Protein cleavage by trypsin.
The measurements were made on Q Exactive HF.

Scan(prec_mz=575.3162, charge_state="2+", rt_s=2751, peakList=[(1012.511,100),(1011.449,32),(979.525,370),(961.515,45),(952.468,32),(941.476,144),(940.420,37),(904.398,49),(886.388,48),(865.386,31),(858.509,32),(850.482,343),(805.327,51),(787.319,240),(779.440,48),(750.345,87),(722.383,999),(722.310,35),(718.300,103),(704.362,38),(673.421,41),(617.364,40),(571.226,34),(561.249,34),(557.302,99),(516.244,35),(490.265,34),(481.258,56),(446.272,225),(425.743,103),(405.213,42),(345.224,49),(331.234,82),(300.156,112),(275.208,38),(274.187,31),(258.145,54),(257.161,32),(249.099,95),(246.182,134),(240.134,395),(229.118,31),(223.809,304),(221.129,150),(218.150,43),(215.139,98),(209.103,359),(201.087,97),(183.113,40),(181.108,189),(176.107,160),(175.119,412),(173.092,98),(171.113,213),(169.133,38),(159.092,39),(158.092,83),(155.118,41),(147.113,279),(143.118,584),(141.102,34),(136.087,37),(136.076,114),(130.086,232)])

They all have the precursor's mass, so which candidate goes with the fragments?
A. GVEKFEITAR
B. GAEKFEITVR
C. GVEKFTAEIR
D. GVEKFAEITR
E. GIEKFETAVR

The answer is E. Matched b and y ion counts: 1 for A, 3 for B, 1 for C, 1 for D and 12 for E.

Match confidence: 0.99
Matched peaks:
- 143.118: a2
- 158.092: y1-NH3
- 171.113: b2
- 173.092: int TA
- 175.119: y1
- 240.134: int EK-H2O
- 257.161: y2-NH3
- 258.145: int EK
- 274.187: y2
- 300.156: b3
- 345.224: y3
- 405.213: int EKF
- 425.743: y7++
- 446.272: y4
- 481.258: y8-H2O++
- 490.265: y8++
- 704.362: b6
- 722.383: y6
- 850.482: y7
- 961.515: y8-H2O
- 979.525: y8